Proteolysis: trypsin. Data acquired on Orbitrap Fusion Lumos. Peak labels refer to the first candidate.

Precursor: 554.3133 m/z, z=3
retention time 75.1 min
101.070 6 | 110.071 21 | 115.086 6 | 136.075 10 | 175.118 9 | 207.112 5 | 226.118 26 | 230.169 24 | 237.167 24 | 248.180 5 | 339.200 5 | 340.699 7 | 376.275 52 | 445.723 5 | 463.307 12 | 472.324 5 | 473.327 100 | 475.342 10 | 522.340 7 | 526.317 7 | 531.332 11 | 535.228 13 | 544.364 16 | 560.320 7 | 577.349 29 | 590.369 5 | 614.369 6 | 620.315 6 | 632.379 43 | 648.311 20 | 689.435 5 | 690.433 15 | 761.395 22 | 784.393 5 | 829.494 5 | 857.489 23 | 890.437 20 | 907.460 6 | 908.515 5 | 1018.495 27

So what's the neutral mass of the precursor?
1659.918 Da, the result of (m/z minus 1.00728) times 3.

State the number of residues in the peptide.
A total of 12 residues.

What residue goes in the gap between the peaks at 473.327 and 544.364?
Observed difference: 71.037. Matching residue: alanine (A). Residue mass: 71.037.

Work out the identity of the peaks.
376.275 -> y1, 473.327 -> y2, 237.167 -> y2^2+, 544.364 -> y3, 632.379 -> y9^2+, 535.228 -> b4, 648.311 -> b5, 761.395 -> b6, 890.437 -> b7, 445.723 -> b7^2+, 1018.495 -> b8, 207.112 -> a2, 620.315 -> a5, 101.070 -> imm. Q, 110.071 -> imm. H, 136.075 -> imm. Y, 230.169 -> intact tag

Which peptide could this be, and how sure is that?
AYYHLLEQVAPK[+229.1629] (99%)

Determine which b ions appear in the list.
b4, b5, b6, b7 and b8.

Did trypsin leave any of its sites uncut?
There are none.

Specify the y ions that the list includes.
y1, y2, y3 and y9.